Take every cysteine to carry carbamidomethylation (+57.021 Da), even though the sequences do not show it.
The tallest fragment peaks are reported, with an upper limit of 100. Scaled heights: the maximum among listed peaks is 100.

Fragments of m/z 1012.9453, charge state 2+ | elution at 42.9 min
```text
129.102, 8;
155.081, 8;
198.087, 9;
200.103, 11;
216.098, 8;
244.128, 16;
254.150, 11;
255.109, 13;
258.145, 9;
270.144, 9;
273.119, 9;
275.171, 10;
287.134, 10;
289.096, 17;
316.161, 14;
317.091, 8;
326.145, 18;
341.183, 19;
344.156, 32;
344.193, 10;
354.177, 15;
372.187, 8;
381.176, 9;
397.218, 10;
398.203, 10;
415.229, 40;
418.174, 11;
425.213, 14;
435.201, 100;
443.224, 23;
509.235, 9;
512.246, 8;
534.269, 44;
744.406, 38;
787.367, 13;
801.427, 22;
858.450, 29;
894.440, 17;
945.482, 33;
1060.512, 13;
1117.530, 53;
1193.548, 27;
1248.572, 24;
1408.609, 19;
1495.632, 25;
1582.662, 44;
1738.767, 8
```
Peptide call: AGASGVSSCMGDSGGPLVCQK
How sure: 99%
Other candidates: none found
Modifications: only the fixed ones
Chemical formula: C79H133N25O31S3
Theoretical neutral mass: 2023.8761 Da
Precursor error: -0.0 ppm
Bonds covered: 16 of 20
Observed mass: 2023.876 Da
Assignments: 435.20 [y3+], 1117.53 [y11+], 1582.66 [y15+], 534.27 [y4+], 415.23 [a6+], 744.41 [y6+], 945.48 [y9+], 344.16 [b5+], 858.45 [y8+], 1495.63 [y14+], 1248.57 [y12+], 443.22 [b6+], 801.43 [y7+], 1408.61 [y13+], 326.15 [b5-H2O+], 289.10 [internal-CQ], 244.13 [internal-SGV], 425.21 [b6-H2O+], 316.16 [a5+], 1060.51 [y10+], 200.10 [b3+], 418.17 [y3-NH3+], 287.13 [b4+], 275.17 [y2+], 273.12 [internal-GASG], 258.15 [y2-NH3+], 198.09 [internal-GAS-H2O], 155.08 [internal-GP], 216.10 [internal-GAS], 1738.77 [y17+], 129.10 [y1-H2O+], 512.25 [b7-H2O+]

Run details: This sample is of Homo sapiens origin. The sample: clinical group: histologically normal; time: adult; material: pancreas; extract: basic reversed-phase peptide fractionation; method: basic reversed-phase fractionation, LTQ Orbitrap Elite; fraction: 03. Spectra were acquired by HCD fragmentation.